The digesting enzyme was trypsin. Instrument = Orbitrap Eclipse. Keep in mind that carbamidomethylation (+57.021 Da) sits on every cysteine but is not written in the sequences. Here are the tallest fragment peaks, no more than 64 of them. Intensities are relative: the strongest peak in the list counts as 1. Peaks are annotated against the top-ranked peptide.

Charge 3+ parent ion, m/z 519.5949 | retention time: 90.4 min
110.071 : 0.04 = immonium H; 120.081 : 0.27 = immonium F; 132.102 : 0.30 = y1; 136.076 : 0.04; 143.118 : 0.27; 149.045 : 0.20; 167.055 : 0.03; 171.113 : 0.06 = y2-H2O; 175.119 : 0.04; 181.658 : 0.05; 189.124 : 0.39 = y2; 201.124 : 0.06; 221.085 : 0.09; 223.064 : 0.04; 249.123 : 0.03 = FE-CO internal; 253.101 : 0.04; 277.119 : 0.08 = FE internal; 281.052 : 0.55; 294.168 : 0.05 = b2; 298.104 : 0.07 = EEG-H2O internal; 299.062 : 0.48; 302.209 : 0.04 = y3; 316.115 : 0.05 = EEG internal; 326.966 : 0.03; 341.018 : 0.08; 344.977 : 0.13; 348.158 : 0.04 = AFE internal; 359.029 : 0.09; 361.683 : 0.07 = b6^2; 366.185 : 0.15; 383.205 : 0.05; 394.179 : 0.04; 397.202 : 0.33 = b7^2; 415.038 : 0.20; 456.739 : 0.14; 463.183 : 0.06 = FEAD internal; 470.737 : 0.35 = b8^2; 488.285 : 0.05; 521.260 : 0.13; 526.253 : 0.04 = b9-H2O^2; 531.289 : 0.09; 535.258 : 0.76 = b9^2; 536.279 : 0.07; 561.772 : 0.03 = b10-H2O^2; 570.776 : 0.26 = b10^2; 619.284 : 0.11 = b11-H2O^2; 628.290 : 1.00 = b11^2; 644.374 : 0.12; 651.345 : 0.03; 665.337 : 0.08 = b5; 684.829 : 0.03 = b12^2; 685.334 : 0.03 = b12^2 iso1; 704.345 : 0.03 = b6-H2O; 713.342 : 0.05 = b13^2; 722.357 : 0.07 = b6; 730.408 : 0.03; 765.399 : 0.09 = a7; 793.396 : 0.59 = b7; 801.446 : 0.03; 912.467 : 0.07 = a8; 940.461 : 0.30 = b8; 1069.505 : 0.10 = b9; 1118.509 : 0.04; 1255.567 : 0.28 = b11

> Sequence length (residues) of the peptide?
It has 14 residues.

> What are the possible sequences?
1. HRLEEGAFEADLGL - 99%